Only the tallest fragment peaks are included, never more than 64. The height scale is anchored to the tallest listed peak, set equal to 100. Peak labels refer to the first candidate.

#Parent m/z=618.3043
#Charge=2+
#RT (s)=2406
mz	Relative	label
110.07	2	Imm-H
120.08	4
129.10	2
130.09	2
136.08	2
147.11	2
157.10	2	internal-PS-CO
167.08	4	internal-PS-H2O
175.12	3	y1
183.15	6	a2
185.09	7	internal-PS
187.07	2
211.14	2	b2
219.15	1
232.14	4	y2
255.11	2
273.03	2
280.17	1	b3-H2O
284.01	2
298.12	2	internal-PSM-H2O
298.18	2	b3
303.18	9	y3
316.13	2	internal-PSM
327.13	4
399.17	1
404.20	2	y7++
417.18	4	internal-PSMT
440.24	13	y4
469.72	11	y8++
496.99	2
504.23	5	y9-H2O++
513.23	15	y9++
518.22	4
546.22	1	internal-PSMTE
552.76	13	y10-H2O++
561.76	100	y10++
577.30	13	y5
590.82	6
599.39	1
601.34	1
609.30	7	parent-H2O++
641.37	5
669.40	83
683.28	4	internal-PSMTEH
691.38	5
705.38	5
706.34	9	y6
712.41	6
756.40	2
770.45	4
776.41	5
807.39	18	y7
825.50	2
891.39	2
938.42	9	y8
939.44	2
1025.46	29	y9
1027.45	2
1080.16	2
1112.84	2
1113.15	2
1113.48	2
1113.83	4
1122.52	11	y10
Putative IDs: {"IPSMTEHHAGR": "99%"}
Molecular formula: C51H82N18O16S
Mass error: +5.1 ppm
Bonds covered: 10 of 10
Residues the ladder does not order: none

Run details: The sample is from Homo sapiens. Peptide fragmentation: HCD.